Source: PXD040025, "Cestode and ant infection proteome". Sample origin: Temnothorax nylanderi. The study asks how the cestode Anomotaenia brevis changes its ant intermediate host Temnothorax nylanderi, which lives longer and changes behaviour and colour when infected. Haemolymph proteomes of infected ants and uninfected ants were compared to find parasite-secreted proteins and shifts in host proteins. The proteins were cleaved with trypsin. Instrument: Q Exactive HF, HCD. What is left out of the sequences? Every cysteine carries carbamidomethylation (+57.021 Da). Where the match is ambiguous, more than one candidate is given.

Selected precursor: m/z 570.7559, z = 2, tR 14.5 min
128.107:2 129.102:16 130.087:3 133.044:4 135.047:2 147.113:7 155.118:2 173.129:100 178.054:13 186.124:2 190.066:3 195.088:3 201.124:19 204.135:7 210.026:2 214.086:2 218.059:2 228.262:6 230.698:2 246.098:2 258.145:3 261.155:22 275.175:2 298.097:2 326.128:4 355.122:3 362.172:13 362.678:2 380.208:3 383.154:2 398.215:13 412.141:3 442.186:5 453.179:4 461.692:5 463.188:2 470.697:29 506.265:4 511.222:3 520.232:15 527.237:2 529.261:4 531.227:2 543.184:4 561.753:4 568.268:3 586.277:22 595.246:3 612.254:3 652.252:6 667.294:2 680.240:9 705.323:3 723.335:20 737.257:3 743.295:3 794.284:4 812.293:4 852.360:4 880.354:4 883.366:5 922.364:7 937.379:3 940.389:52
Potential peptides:
* TVGCHGMHGGK	secure, 99%
Mods: only the fixed ones
Matched intensity: 78%
Bonds covered: 10 of 10
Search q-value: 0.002
Protein: Apolipophorins (LOC112453878, A0A6J1PMU0)
Protein positions: 27-37
Cleavage: one end was not made by the enzyme
Fragment annotation:
y1-H2O+ 129.10
y1-NH3+ 130.09
C(cam) immonium 133.04
y1+ 147.11
a2+ 173.13
y2-H2O+ 186.12
int GC-CO 190.07
int HG 195.09
b2+ 201.12
y2+ 204.14
int GC 218.06
b3+ 258.15
y3+ 261.16
int CH 298.10
int HGM 326.13
y7++ 362.17
y4+ 398.22
int GCHG 412.14
y8++ 442.19
int HGMH 463.19
y9++ 470.70
y10++ 520.23
y5+ 529.26
prec-H2O++ 561.75
y6+ 586.28
b6+ 612.25
y7+ 723.34
b7+ 743.30
a8+ 852.36
b8+ 880.35
y8+ 883.37
b9+ 937.38
y9+ 940.39